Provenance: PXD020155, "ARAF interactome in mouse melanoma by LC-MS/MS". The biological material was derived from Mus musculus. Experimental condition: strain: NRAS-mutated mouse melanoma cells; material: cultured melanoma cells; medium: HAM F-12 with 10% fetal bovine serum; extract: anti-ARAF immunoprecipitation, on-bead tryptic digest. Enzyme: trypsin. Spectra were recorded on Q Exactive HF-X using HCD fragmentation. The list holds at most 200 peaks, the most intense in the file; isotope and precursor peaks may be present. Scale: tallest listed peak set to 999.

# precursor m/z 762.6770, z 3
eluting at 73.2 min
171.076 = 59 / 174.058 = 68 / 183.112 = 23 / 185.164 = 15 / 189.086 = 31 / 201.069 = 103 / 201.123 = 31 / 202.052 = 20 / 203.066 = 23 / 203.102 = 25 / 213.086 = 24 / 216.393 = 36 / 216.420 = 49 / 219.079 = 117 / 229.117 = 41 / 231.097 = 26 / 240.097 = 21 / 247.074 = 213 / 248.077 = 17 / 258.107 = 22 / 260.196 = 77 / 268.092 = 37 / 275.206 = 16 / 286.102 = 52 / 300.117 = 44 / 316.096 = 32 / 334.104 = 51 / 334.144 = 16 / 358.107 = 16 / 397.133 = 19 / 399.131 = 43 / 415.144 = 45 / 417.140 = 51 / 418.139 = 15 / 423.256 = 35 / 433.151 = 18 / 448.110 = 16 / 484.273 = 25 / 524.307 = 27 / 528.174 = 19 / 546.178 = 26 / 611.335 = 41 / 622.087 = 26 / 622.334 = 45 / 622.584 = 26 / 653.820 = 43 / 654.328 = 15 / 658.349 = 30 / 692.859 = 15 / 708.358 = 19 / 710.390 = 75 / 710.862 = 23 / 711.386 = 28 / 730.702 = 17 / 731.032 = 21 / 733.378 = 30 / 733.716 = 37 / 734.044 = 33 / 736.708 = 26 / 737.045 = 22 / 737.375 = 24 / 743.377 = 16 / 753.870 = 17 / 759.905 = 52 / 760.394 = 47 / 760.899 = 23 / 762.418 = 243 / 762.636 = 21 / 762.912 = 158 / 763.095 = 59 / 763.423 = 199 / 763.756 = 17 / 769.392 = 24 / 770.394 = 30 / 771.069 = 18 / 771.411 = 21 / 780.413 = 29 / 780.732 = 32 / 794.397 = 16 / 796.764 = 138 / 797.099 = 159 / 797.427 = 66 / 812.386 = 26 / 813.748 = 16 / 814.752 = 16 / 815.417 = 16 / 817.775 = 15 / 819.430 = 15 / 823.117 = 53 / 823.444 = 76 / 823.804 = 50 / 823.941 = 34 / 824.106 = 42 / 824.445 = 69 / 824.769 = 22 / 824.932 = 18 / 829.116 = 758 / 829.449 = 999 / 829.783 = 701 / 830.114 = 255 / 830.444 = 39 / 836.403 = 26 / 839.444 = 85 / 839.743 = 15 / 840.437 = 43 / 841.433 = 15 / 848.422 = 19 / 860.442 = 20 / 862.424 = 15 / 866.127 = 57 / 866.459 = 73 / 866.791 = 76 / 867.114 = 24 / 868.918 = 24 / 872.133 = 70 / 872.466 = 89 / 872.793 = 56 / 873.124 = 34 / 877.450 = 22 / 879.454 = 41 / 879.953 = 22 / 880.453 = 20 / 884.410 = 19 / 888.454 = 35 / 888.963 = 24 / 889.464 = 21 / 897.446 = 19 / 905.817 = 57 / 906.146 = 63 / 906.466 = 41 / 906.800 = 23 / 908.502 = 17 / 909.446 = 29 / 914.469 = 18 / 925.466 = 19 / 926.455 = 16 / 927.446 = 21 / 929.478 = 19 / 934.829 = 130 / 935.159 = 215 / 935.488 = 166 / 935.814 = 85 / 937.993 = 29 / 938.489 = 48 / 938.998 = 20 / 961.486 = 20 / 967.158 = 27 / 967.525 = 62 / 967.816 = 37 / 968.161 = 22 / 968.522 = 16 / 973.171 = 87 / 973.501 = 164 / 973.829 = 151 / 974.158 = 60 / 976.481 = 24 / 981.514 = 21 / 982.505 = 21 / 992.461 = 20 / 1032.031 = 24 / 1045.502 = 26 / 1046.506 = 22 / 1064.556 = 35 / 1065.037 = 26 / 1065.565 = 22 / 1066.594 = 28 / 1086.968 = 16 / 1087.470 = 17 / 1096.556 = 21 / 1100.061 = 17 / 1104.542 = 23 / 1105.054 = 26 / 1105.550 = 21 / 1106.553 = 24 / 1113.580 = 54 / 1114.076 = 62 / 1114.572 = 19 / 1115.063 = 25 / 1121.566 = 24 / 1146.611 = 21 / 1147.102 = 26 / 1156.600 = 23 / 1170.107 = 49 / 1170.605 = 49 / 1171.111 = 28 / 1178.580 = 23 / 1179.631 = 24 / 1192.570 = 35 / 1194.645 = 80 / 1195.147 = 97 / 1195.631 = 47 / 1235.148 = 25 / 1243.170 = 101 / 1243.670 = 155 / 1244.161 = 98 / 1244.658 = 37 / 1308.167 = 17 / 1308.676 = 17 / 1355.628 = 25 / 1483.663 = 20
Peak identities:
ion	m/z
b2	229.117
y11	1192.570
a2	201.123
y7	658.349
y10	1045.502
y12	1355.628
y10+i	1046.506
y9-NH3	897.446
y9	914.469
y19²⁺+i	1087.470
y19²⁺	1086.968
y2	275.206
Proposed peptide: IDCDNLEQYFMQQGGGPDKK (confidence 0.90)
Elemental formula: C97H148N26O34S2 | Calculated mass: 2285.0093 Da | Share of listed intensity explained: 3% | Bond coverage: 8 of 19 | Taxon: Mus musculus | Neutral mass: 2285.009 Da